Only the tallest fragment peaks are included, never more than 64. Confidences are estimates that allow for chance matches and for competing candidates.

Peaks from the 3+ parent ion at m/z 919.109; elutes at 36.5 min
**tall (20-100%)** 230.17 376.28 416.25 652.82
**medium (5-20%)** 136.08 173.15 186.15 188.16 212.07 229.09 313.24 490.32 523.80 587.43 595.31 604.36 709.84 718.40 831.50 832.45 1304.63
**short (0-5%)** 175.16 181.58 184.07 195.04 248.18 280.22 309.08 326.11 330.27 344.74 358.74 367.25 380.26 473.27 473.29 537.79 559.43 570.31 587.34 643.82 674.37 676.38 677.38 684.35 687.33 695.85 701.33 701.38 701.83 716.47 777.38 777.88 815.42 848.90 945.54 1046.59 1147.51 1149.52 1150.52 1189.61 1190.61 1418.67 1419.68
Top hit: [TMT6plex]-K[TMT6plex]EDNEDDNYNNNNNNNK[TMT6plex] - 99%
Modifications: a TMT 6/10/11-plex tag on the N-terminus, a TMT 6/10/11-plex tag on K1 and a TMT 6/10/11-plex tag on K17; Molecular formula: C103[13C]12H178N31[15N]3O44; Monoisotopic mass: 2754.3050 Da; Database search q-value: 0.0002; Source protein: Uncharacterized protein (PF3D7_1206300, A0A143ZZM5); Taxon: Plasmodium falciparum; Precursor neutral mass: 2754.305 Da
Matched peaks: immonium Y (136.08); internal-NN (229.09); cleaved tag (230.17); b(2)^2 (358.74); y(1) (376.28); b(3)^2 (416.25); b(4)^2 (473.27); y(2)-17 (473.29); y(2) (490.32); b(5)^2 (537.79); a(1) (559.43); y(3)-17 (587.34); b(1) (587.43); b(6)^2 (595.31); y(3) (604.36); b(7)-18^2 (643.82); b(7)^2 (652.82); b(8)-17^2 (701.33); y(4)-17 (701.38); b(8)-17^2 M+1 (701.83); b(8)^2 (709.84); b(2) (716.47); y(4) (718.40); y(5)-17 (815.42); b(3) (831.50); y(5) (832.45); b(4) (945.54); b(6) (1189.61); b(6) M+1 (1190.61); b(7) (1304.63); b(8) (1418.67); b(8) M+1 (1419.68)

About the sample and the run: The sample derives from Plasmodium falciparum 3D7. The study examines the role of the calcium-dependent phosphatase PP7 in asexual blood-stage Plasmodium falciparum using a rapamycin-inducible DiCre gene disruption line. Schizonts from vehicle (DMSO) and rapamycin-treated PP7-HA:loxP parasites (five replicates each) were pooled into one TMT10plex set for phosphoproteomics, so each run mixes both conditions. Cleaved with trypsin. These are HCD spectra acquired on Orbitrap Eclipse.